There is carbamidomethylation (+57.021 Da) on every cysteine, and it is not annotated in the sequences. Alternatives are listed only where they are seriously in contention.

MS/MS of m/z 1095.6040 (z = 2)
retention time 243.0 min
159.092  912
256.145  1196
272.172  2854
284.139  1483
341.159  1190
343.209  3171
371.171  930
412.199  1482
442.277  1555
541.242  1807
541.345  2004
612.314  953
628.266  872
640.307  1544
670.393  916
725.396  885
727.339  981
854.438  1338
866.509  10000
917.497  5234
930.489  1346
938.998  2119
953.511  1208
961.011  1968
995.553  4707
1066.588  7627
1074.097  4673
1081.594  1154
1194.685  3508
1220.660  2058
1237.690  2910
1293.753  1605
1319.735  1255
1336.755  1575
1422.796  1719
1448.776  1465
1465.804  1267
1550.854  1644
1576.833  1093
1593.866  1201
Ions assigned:
* 272.172 = y2+
* 343.209 = y3+
* 442.277 = y4+
* 541.345 = y5+
* 670.393 = y6+
* 866.509 = y8+
* 995.553 = y9+
* 1066.588 = y10+
* 1237.690 = y11+
* 1336.755 = y12+
* 1465.804 = y13+
* 1593.866 = y15+
* 938.998 = y17++
* 725.396 = b7+
* 854.438 = b8+
* 953.511 = b9+
* 1220.660 = y11-NH3+
* 1319.735 = y12-NH3+
* 1448.776 = y13-NH3+
* 1576.833 = y15-NH3+
* 930.489 = y17-NH3++
* 256.145 = internal PW-CO
* 284.139 = internal PW
* 341.159 = internal PWG
* 371.171 = internal SPW
* 412.199 = internal PWGA
* 541.242 = internal PWGAE
* 640.307 = internal PWGAEV
* 159.092 = immonium W
Likeliest peptide: ILSPWGAEVK(carb)AEPVEVVAPR
Reliability: low
Other contenders: (carb)-ILSPWGAEVKAEPVEVVAPR (low)
The site of the modification is ambiguous.
From protein: Poly [ADP-ribose] polymerase 1 (PARP1, P09874) | Position in protein: 477-496

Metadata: The sample was obtained from Homo sapiens. Recorded for this sample: strain: LoVo. Fragmentation mode: HCD.